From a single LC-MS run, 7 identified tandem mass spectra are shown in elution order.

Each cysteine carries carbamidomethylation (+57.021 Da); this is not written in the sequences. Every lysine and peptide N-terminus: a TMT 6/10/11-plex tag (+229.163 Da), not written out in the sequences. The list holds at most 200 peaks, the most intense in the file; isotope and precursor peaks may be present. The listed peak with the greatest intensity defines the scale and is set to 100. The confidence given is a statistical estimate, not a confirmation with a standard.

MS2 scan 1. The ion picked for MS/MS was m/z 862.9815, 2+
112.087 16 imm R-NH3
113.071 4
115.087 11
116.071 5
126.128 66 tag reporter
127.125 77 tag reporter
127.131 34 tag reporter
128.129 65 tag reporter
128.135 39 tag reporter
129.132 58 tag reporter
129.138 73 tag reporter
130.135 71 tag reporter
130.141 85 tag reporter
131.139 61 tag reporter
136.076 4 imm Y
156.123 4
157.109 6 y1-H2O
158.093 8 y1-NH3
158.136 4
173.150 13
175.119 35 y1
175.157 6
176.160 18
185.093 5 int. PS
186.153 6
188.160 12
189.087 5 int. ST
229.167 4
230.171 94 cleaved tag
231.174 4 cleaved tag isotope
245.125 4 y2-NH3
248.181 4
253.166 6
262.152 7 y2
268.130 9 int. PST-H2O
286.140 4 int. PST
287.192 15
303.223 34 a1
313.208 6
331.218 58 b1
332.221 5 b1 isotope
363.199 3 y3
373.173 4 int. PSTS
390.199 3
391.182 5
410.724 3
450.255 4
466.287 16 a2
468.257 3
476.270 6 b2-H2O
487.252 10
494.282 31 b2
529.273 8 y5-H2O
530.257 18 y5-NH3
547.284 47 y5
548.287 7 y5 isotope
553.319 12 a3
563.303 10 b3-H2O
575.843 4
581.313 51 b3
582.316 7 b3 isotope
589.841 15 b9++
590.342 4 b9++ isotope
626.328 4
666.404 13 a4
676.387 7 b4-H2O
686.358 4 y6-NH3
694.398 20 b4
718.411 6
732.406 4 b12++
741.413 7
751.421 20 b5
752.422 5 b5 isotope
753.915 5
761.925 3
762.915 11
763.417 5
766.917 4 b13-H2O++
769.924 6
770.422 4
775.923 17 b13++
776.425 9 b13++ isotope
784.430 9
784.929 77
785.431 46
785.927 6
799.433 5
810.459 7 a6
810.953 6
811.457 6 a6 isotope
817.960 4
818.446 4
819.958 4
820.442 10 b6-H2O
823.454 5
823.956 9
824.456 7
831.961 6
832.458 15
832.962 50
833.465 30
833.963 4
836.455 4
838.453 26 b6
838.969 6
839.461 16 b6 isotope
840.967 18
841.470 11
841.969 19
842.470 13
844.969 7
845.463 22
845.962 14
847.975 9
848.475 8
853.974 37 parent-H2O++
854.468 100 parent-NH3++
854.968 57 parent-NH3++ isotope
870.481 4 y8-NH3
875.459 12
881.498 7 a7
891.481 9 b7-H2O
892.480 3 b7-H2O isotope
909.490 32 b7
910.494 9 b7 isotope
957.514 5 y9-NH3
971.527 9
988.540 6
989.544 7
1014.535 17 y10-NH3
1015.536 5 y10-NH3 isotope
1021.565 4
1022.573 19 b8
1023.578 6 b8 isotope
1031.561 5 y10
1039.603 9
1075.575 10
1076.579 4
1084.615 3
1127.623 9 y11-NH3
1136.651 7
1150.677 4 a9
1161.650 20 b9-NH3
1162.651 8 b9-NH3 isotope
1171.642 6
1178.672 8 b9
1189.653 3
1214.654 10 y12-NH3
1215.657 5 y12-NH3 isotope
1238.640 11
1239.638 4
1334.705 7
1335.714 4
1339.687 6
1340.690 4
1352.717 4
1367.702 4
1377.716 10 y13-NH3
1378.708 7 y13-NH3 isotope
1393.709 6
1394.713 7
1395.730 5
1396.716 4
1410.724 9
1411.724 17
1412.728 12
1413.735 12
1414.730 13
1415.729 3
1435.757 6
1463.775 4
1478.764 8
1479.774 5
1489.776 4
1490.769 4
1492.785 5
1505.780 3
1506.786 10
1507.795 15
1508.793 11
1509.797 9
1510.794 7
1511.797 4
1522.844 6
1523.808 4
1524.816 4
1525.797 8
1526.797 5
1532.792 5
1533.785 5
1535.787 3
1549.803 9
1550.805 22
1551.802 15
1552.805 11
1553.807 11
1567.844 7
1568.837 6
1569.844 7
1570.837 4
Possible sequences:
1) TYSLGSALRPSTSR [firm]
Precursor neutral mass: 1723.948 Da

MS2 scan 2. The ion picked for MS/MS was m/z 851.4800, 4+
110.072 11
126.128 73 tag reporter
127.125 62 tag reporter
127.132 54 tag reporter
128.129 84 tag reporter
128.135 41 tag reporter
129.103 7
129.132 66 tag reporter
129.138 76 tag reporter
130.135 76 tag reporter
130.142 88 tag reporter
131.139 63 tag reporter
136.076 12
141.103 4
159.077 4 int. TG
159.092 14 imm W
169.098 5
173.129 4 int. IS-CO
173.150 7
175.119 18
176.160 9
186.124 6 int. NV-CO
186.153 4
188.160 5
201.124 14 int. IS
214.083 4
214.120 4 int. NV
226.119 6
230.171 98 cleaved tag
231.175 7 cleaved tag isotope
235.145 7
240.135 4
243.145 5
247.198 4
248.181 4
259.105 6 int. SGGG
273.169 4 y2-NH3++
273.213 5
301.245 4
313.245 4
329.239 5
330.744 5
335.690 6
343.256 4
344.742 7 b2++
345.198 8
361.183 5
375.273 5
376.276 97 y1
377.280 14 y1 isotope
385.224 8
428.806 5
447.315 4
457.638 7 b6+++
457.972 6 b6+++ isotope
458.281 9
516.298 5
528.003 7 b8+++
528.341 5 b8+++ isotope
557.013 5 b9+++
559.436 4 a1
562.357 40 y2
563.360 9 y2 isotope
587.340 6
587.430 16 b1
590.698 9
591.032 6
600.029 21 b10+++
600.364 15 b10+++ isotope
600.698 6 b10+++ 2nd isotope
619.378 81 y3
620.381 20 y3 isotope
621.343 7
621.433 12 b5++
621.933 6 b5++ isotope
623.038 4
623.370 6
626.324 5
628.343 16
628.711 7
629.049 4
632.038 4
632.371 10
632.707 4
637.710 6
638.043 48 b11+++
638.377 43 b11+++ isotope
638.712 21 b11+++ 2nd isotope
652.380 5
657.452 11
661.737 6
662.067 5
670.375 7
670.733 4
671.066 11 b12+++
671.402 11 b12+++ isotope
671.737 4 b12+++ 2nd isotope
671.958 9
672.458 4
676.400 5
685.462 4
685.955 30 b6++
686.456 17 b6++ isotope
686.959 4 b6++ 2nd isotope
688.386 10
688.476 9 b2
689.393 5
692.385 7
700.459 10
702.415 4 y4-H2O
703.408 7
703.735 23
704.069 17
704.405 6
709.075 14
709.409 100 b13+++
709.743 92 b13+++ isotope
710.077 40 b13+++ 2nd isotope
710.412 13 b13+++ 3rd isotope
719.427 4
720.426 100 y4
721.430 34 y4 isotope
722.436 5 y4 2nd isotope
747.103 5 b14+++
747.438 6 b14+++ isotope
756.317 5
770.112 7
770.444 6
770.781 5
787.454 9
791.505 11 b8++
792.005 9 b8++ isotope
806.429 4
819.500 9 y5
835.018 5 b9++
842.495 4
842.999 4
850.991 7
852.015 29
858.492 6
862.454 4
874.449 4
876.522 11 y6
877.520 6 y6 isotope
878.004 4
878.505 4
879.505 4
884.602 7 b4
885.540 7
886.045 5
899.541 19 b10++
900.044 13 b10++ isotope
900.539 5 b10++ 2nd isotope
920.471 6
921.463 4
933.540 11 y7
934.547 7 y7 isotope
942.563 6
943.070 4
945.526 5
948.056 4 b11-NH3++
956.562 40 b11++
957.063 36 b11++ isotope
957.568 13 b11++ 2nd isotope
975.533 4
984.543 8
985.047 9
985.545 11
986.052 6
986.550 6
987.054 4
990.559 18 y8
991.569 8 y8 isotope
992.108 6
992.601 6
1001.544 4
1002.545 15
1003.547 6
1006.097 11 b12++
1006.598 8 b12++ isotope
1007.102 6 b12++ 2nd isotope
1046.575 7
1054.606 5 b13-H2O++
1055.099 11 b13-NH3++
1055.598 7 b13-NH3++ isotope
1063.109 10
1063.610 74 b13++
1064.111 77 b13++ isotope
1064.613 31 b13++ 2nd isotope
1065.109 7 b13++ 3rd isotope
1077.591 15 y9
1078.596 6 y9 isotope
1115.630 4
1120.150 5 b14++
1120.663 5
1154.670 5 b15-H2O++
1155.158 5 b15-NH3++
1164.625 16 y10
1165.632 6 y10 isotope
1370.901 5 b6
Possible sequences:
1) KTPVKEPNSENVDISSGGGVTGWK [good]
Precursor neutral mass: 3401.891 Da

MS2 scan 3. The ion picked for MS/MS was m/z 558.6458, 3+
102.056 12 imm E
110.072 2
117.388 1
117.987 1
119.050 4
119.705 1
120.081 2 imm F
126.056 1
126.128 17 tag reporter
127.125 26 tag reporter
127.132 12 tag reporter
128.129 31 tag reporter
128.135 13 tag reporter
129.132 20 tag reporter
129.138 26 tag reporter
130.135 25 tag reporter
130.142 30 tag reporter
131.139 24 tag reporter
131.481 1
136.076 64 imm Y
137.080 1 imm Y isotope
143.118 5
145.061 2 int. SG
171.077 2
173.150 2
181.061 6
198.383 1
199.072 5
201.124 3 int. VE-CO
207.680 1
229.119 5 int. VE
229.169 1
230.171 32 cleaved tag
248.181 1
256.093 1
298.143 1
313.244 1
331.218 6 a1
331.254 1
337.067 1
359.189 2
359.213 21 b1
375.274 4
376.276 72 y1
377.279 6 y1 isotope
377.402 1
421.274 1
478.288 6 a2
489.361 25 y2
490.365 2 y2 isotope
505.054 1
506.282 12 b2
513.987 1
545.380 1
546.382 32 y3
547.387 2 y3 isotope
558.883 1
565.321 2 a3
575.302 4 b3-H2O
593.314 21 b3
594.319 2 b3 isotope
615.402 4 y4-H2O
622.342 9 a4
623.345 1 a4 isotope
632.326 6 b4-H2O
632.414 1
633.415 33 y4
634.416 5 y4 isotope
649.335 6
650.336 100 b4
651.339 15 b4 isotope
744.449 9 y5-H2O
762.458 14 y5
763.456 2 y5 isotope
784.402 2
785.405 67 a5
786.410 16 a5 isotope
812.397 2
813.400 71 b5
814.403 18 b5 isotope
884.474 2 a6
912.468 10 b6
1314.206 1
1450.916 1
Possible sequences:
1) EFSGYVESGLK [firm]
Precursor neutral mass: 1672.916 Da

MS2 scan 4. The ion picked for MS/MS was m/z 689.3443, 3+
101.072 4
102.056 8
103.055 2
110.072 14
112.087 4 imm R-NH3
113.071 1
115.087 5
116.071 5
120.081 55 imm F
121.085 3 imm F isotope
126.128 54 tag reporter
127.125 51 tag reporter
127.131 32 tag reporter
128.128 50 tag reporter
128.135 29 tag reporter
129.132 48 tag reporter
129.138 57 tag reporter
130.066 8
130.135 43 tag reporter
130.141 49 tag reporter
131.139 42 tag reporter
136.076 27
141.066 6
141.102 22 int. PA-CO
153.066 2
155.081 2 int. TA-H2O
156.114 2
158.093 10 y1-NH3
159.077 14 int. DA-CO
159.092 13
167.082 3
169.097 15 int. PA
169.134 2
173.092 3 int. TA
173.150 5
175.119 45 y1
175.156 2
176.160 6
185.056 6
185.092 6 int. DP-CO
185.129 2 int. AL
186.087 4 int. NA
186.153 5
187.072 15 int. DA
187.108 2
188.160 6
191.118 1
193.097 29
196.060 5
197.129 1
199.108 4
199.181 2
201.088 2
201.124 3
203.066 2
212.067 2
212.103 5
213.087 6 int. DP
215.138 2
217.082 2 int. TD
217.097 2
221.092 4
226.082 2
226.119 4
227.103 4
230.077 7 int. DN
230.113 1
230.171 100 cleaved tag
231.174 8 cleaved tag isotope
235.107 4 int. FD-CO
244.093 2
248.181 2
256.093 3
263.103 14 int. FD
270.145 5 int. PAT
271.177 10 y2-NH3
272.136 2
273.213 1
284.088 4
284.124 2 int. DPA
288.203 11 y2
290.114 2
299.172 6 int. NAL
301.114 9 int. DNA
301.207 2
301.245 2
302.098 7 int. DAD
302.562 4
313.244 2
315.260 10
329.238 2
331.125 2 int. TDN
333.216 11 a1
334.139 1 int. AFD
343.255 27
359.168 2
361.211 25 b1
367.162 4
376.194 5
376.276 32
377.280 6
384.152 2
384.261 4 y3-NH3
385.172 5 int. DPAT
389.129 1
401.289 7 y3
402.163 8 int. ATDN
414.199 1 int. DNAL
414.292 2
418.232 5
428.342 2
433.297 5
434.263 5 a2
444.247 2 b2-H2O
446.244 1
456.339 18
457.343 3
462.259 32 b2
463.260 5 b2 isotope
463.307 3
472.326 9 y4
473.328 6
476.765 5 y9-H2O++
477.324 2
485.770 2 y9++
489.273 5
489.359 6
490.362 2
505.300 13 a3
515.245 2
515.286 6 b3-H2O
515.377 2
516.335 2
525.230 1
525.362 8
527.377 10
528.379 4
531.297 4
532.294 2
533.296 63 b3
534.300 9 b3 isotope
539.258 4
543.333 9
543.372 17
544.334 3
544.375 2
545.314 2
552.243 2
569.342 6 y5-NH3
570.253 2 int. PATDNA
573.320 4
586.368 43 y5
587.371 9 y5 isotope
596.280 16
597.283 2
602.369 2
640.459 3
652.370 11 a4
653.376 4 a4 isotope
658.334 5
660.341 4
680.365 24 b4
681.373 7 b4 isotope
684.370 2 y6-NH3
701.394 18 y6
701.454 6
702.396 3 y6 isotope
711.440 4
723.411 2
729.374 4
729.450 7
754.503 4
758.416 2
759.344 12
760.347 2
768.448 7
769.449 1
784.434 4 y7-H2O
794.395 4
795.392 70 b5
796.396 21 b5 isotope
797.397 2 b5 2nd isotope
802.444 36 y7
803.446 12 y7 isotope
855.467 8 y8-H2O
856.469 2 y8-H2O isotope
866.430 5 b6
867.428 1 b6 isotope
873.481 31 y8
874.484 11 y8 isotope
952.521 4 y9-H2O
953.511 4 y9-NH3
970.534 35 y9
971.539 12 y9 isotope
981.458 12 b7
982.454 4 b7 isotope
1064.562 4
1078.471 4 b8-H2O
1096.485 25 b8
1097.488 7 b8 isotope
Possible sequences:
1) MTAFDADDPATDNALLR [firm]
Precursor neutral mass: 2065.011 Da

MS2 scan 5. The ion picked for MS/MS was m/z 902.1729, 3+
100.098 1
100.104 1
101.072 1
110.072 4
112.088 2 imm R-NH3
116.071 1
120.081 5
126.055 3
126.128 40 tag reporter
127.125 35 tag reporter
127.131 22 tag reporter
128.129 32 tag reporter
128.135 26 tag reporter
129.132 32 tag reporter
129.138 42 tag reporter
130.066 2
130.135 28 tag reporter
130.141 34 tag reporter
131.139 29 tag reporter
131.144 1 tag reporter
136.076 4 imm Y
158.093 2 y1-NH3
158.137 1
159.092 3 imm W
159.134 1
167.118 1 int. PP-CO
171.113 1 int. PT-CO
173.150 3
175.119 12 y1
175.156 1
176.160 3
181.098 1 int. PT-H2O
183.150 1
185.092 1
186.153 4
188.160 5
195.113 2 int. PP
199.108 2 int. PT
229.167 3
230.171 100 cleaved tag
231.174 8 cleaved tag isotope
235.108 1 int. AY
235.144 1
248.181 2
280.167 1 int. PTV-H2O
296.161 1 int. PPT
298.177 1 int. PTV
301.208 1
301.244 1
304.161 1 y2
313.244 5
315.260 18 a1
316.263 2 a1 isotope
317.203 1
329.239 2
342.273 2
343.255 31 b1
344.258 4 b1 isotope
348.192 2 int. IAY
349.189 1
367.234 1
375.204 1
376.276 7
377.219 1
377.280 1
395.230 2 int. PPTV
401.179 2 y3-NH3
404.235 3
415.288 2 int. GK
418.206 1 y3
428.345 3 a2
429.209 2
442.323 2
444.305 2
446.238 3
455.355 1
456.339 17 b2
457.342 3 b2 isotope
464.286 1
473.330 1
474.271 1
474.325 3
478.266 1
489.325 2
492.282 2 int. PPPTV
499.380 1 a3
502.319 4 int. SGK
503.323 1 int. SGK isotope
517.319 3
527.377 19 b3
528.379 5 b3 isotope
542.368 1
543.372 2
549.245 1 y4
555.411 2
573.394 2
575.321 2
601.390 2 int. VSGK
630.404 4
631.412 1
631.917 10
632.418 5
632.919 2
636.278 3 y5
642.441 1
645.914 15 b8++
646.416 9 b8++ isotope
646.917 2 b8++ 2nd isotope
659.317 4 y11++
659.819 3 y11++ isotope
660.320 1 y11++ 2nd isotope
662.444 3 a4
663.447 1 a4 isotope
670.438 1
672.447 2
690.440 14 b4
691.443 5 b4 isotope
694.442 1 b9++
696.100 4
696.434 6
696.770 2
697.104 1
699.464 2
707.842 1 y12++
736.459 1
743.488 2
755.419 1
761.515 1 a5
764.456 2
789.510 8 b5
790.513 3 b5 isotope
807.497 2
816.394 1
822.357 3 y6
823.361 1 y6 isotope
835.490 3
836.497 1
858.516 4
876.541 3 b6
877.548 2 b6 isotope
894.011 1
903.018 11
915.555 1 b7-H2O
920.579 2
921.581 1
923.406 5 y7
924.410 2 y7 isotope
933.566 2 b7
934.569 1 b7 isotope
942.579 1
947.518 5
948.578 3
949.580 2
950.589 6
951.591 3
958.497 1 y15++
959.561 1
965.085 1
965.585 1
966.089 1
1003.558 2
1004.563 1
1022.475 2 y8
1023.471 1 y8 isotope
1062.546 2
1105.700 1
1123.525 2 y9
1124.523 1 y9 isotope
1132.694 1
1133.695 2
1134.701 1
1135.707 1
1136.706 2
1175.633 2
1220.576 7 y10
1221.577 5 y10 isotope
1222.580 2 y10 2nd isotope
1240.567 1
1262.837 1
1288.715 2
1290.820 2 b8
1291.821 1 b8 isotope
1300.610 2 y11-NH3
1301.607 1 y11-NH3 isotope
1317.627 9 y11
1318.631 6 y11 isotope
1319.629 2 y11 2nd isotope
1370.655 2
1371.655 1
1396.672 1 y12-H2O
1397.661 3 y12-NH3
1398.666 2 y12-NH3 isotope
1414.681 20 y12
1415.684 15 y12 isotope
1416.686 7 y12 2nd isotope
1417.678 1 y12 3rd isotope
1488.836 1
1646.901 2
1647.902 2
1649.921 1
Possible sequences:
1) IIAYVSGKPPPTVTWSMNER [firm]
Precursor neutral mass: 2703.497 Da

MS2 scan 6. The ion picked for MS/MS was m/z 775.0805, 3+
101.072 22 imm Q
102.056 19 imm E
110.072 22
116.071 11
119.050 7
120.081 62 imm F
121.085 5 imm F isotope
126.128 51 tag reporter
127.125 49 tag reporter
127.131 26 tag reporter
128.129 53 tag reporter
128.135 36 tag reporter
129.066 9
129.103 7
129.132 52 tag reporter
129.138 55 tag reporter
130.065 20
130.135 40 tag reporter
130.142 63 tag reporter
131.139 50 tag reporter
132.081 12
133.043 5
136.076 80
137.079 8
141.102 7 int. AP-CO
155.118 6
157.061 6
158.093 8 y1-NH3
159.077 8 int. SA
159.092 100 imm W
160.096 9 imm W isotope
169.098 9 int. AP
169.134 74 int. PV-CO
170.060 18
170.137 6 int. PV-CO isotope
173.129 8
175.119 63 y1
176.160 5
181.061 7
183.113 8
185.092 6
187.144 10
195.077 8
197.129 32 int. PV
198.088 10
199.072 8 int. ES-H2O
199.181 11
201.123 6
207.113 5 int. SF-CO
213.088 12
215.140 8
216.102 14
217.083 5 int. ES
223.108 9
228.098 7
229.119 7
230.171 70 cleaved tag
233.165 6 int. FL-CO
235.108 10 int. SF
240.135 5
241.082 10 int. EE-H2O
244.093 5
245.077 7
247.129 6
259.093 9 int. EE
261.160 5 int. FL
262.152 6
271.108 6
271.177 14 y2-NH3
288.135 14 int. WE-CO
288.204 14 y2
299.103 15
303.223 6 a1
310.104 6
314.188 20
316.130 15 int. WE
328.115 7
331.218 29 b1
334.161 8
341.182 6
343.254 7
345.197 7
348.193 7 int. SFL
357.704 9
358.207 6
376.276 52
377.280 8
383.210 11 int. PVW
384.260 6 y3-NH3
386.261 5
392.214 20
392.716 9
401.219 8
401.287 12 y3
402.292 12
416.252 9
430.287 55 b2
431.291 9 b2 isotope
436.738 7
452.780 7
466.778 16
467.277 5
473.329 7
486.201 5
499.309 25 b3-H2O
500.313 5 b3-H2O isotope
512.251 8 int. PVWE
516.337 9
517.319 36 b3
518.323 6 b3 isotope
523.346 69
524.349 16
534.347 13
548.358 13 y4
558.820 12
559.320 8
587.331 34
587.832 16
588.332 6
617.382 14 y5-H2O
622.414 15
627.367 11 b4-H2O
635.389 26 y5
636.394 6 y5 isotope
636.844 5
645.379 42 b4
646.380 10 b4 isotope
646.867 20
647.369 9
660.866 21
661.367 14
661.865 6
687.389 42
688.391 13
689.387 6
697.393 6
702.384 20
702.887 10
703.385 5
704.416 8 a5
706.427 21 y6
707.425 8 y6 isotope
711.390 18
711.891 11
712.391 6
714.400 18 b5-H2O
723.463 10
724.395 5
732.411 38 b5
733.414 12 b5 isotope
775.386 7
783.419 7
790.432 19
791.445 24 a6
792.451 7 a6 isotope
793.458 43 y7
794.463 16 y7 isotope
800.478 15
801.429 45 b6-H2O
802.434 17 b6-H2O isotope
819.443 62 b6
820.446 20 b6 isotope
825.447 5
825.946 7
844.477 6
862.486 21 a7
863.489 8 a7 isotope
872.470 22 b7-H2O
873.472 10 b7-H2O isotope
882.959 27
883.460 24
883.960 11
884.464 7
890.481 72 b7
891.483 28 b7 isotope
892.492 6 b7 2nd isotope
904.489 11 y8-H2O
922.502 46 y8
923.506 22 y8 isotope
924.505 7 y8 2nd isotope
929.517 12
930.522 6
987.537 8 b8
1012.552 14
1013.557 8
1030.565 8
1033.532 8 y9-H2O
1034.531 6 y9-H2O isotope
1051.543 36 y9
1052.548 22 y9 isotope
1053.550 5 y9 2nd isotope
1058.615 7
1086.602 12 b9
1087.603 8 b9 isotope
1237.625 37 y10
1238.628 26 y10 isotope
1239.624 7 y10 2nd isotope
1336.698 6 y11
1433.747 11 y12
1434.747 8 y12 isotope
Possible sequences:
1) TVSQSSAPVWEESASFLIR [firm]
Precursor neutral mass: 2322.220 Da

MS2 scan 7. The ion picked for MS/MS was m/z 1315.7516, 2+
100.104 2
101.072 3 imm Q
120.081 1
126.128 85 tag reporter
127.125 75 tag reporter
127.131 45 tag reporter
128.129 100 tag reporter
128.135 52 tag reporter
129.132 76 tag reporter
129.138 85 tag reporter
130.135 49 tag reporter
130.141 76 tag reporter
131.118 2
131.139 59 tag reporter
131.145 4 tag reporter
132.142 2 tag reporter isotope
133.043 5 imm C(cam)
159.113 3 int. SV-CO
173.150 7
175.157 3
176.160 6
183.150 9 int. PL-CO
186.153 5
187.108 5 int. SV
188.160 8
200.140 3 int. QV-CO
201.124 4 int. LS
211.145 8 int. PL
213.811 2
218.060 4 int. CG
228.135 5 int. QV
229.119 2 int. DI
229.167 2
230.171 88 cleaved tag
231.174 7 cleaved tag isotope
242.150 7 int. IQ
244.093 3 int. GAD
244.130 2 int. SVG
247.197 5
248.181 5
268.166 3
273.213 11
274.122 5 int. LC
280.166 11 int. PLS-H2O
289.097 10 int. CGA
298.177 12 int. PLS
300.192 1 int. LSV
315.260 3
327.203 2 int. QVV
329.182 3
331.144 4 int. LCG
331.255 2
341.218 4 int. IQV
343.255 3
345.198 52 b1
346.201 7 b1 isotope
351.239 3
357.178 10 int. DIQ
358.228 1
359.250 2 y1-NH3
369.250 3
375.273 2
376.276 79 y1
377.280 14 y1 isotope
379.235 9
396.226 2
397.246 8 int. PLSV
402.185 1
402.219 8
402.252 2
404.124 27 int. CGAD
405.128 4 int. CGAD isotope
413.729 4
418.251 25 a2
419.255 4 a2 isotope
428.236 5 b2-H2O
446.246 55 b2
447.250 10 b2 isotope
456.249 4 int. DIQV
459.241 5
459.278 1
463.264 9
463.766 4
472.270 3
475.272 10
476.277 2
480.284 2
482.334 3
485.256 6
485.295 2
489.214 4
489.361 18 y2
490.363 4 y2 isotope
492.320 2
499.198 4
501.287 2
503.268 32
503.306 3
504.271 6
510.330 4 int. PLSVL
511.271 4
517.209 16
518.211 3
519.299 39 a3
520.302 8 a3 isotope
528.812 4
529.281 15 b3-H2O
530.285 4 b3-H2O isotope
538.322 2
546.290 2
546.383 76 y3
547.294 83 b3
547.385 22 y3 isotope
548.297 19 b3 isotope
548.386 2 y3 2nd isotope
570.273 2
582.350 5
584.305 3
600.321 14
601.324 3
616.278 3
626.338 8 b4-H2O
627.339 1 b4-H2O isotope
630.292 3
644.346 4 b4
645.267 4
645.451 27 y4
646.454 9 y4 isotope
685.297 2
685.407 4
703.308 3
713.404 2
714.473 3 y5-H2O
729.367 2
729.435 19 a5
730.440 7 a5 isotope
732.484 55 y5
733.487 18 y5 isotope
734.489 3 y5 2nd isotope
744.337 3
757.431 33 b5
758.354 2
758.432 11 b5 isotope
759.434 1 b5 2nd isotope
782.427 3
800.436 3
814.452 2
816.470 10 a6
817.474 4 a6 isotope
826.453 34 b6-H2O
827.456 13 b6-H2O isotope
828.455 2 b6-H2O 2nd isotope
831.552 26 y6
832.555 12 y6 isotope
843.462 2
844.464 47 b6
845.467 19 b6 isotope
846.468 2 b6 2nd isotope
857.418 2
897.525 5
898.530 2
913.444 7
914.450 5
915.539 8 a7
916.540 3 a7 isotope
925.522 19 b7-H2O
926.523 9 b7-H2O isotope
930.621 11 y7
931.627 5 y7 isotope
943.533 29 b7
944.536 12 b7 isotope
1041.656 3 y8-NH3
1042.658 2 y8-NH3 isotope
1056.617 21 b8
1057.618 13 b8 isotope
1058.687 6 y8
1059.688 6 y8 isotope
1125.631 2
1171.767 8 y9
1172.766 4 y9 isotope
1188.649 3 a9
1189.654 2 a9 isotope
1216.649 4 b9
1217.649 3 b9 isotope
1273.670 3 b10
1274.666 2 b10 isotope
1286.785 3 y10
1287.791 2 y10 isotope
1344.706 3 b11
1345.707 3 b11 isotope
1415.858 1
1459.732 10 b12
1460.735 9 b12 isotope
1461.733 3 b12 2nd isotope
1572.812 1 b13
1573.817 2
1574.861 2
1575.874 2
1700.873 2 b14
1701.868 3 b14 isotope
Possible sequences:
1) DTTPLSVLCGADIQVVSVGIK [firm]
Precursor neutral mass: 2629.489 Da

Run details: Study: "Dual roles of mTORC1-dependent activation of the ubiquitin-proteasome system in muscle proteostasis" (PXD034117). The biological material was derived from Mus musculus. Sample conditions: material: skeletal muscle. The peptides result from digestion with trypsin. Mass spectrometer: Q Exactive HF.